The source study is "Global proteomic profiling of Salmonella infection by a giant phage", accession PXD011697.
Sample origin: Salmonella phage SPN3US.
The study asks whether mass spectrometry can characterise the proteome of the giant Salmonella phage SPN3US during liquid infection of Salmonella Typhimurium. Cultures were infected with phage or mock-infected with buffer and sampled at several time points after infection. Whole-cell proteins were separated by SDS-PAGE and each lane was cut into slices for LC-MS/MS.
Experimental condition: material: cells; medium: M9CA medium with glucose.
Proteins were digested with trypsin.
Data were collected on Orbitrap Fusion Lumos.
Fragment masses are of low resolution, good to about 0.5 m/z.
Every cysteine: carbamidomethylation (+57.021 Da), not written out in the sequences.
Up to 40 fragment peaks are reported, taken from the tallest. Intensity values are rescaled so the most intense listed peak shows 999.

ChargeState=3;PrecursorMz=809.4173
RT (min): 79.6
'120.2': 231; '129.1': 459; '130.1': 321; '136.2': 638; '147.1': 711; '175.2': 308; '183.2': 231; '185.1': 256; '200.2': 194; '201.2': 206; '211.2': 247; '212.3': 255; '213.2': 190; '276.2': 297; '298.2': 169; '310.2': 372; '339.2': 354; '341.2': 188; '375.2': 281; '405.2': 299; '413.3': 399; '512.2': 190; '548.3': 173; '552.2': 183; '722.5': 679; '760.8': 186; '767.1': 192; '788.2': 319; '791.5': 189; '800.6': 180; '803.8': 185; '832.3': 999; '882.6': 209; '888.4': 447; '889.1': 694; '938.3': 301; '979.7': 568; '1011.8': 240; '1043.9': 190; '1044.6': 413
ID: M[Oxidation]KEM[Oxidation]VLGVVSQNFRPEFINR
Certainty: 90%
Alternative assignments: n/a
Modified residues: oxidation on M1 and oxidation on M4
Molecular formula: C106H172N30O31S2
Precursor error: +2.2 ppm
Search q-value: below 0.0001
Measured neutral mass: 2425.230 Da
Order not shown by the fragments: G7-N19
Peak labels: {"832.3": "y(14)²⁺", "888.4": "y(15)²⁺", "175.2": "y(1)", "938.3": "y(16)²⁺", "405.2": "b(3)", "276.2": "b(2)", "1011.8": "y(17)²⁺", "120.2": "Imm-F", "760.8": "y(19)³⁺", "552.2": "b(4)"}